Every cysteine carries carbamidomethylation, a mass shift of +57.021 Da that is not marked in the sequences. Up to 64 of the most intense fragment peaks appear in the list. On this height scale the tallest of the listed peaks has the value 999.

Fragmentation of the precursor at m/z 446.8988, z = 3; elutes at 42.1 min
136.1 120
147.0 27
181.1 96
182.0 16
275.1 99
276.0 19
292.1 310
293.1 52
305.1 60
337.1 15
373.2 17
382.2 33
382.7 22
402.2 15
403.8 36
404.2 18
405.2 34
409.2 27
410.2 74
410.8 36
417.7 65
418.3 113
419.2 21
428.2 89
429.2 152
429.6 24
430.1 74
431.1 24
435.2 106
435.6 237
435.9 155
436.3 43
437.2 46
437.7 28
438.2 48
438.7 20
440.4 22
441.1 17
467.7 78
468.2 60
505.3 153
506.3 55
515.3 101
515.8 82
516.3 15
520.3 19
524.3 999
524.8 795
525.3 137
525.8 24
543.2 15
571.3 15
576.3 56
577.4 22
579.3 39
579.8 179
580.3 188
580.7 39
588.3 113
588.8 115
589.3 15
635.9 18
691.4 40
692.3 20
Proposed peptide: YQLDKDASISAK
Match confidence: very strong, 98%
Modified residues: none; Chemical formula: C58H95N15O21; Theoretical neutral mass: 1337.6827 Da; Mass error: -6.1 ppm; Explained intensity: 43%; Measured neutral mass: 1337.675 Da
Peak assignments:
136.1,immonium Y
147.0,y1
275.1,b2-NH3
292.1,b2
305.1,y3
382.2,b6^2
405.2,b3
410.2,y8^2
417.7,b7^2
418.3,y4
419.2,y4 13C
467.7,y9^2
505.3,y5
506.3,y5 13C
515.3,y10-H2O^2
524.3,y10^2
576.3,y6
577.4,y6 13C
691.4,y7
692.3,y7 13C

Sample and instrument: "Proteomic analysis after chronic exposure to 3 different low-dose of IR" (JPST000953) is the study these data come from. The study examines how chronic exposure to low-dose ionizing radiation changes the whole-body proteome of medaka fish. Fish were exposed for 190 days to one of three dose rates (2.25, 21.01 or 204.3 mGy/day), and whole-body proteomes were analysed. Recorded for this sample: organism: Oryzias latipes; material: whole body. Proteins were proteolysed with trypsin. Fragment tolerance: 0.5 m/z.